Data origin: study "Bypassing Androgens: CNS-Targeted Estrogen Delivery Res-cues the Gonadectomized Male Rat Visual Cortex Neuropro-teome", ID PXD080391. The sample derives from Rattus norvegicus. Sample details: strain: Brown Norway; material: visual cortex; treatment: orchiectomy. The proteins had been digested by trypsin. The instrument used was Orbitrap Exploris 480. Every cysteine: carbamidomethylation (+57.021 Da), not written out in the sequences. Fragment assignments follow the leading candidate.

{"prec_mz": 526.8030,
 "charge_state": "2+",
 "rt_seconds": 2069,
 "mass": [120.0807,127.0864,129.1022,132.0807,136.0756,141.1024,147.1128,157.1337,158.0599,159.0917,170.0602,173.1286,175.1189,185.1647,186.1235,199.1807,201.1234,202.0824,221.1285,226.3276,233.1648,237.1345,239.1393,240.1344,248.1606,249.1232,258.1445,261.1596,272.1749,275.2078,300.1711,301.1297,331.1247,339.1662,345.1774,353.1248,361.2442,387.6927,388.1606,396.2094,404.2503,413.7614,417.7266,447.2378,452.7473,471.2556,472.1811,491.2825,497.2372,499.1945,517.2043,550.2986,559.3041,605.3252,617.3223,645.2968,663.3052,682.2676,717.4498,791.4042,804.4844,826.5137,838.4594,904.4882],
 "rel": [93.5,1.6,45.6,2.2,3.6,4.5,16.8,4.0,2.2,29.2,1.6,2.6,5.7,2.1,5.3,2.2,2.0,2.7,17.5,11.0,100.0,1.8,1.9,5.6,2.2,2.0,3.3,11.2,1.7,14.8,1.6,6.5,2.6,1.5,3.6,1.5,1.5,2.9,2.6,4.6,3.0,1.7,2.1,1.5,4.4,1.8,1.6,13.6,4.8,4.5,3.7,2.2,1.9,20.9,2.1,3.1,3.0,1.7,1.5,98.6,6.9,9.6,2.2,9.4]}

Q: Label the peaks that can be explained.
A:
imm. F 120.0807
y1-H2O 129.1022
y1 147.1128
a2 221.1285
y2 248.1606
b2 249.1232
y3 361.2442
y6 717.4498
y7 804.4844

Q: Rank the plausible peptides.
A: TFSKDILTK - 99%

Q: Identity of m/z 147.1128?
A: At m/z 147.1128: y1, corresponding to the last residue (K), charge 1+.

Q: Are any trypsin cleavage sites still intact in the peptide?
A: 1, namely after K4.

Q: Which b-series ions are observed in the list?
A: b2.

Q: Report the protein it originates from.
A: Prenylcysteine oxidase 1 (Pcyox1, Q99ML5), residues 406 to 414.